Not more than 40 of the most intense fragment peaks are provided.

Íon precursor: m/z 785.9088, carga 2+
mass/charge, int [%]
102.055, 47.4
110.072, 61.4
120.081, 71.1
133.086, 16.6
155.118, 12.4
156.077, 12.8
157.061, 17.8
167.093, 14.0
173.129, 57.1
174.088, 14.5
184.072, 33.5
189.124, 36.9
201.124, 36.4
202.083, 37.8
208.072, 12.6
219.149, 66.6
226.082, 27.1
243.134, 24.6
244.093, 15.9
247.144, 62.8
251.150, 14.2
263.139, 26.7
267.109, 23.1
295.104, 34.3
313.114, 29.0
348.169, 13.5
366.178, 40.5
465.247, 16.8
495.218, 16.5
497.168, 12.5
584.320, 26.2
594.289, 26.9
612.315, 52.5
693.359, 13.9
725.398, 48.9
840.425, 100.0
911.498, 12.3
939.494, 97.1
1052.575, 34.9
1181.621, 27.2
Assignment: VFVEHIDVLENSLG (99%)
Modifications: none
Calculated monoisotopic mass: 1569.8039 Da
Cleavages seen: 8 of 13
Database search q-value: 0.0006
From protein: Lipocalin/cytosolic fatty-acid binding domain-containing protein (Mup4-ps5, M0R620)
Taxon: Rattus norvegicus
Residues the ladder does not order: V1-F2, V3-H5, N11-S12, L13-G14
Fragment annotation:
y2 +LG	189.124
b2 +VF	247.144
b5 +VEH	612.315
b6 +I	725.398
b7 +D	840.425
b8 +V	939.494
b9 +L	1052.575
b10 +E	1181.621
a2	219.149
a5	584.320
a8	911.498
internal-SL-CO	173.129
internal-NS-CO	174.088
internal-NS-H2O	184.072
internal-SL	201.124
internal-NS	202.083
internal-EN-H2O	226.082
internal-LE	243.134
internal-EN	244.093
internal-HI	251.150
internal-EH	267.109
internal-VEH-H2O	348.169
internal-VEH	366.178
internal-HIDV	465.247
internal-EHID	495.218
imm. E	102.055
imm. H	110.072
imm. F	120.081

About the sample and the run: Sample source (organism): Rattus norvegicus. Experimental condition: method: nanoLC-MS/MS, data-dependent acquisition, label-free. The proteins were cleaved with trypsin.